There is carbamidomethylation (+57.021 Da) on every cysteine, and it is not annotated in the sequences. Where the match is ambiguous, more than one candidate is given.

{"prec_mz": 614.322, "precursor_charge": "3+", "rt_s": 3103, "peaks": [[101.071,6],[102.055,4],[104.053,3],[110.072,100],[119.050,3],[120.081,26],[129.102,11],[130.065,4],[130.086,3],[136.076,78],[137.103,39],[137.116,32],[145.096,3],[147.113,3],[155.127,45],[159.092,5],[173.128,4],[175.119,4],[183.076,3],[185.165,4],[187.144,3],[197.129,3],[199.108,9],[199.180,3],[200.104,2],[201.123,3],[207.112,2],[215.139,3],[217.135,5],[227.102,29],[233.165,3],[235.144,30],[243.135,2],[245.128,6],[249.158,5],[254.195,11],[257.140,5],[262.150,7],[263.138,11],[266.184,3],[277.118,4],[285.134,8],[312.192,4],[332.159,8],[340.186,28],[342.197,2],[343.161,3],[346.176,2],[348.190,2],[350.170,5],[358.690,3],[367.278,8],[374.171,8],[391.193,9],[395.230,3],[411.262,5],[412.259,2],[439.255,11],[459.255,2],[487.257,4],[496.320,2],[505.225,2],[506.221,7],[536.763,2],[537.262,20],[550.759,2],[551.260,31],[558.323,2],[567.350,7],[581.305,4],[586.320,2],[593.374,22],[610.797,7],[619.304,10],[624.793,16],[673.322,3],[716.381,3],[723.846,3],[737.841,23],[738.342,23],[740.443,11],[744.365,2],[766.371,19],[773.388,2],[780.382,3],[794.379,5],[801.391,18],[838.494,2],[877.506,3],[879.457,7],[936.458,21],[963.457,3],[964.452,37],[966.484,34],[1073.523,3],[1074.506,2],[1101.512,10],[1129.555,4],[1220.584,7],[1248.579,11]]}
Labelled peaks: 155.127 y1 +K(+8) | 254.195 y2 +V | 367.278 y3 +L | 496.320 y4 +E | 593.374 y5 +P | 740.443 y6 +F | 877.506 y7 +H | 439.255 y7(2+) | 266.184 b2 +VR(+10) | 395.230 b3 +E | 581.305 b4 +W | 744.365 b5 +Y | 801.391 b6 +G | 964.452 b7 +Y | 1101.512 b8 +H | 551.260 b8(2+) | 1248.579 b9 +F | 624.793 b9(2+) | 673.322 b10(2+) +P | 737.841 b11(2+) +E | 794.379 b12(2+) +L | 137.116 y1-18 | 249.158 b2-17 | 936.458 a7 | 1073.523 a8 | 1220.584 a9 | 199.108 PE-28 internal | 215.139 EL-28 internal | 217.135 FP-28 internal | 227.102 PE internal | 243.135 EL internal | 245.128 FP internal | 257.140 HF-28 internal | 285.134 HF internal | 340.186 PEL internal | 374.171 FPE internal | 487.257 FPEL internal | 102.055 immonium E | 110.072 immonium H | 120.081 immonium F | 136.076 immonium Y | 159.092 immonium W | 738.342 b11(2+)+i
First choice: VR(+10)EWYGYHFPELVK(+8)
Chance of being right: 99%
Close rivals: none found
Formula: C77[13C]12H123N15[15N]6O21
Monoisotopic mass: 1839.9427 Da
Cleavages seen: 12 of 13
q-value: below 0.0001
Neutral mass: 1839.944 Da
Residues the ladder does not order: V1-R2

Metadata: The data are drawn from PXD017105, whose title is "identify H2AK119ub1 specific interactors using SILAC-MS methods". Species sampled: Homo sapiens. Recorded for this sample: strain: HEK293T; material: nuclear extract pull-down; extract: mononucleosome pull-down, in-gel digest; bait: H2AK119ub1 mononucleosome and unmodified H2A mononucleosome mixed. The peptides result from digestion with trypsin. Mass spectrometer Q Exactive, fragmentation HCD.